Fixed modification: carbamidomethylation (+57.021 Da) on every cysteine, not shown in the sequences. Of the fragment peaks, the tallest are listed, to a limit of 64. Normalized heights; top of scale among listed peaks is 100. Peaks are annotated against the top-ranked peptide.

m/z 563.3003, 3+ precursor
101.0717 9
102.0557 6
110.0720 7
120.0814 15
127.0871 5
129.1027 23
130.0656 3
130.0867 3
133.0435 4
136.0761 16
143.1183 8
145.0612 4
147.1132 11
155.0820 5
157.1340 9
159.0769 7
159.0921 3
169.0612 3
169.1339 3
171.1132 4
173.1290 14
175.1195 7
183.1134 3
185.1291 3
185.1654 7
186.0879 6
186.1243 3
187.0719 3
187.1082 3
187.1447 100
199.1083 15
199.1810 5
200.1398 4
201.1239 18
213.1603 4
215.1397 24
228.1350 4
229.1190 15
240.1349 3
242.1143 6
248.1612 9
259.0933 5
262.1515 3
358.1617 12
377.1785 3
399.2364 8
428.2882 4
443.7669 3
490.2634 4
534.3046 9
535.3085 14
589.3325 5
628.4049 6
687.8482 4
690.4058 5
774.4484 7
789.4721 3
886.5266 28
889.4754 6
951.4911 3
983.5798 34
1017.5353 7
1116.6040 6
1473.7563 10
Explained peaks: 175.12 = y1 +R, 262.15 = y2 +S, 377.18 = y3 +S[+27.9949], 490.26 = y4 +I, 589.33 = y5 +V, 774.45 = y7 +GK, 889.48 = y8 +D, 1017.54 = y9 +Q, 1116.60 = y10 +V, 687.85 = y12^2+ +EE, 1473.76 = y13 +V, 215.14 = b2 +TI, 187.14 = a2, 358.16 = int. VEE, 101.07 = immonium Q, 102.06 = immonium E
Candidate: TIVEEVQDGKVIS[+27.9949]SR
Certainty: 80%
Also possible: TIVEEVQDGKVISS[+27.9949]R (prob. 5%)

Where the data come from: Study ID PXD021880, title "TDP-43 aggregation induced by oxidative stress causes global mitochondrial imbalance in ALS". The sample was taken from Mus musculus. Enzyme: trypsin. MS used: Q Exactive HF. These are deconvoluted peaks, so an ion of higher charge, the precursor included, can appear at its 1+ m/z.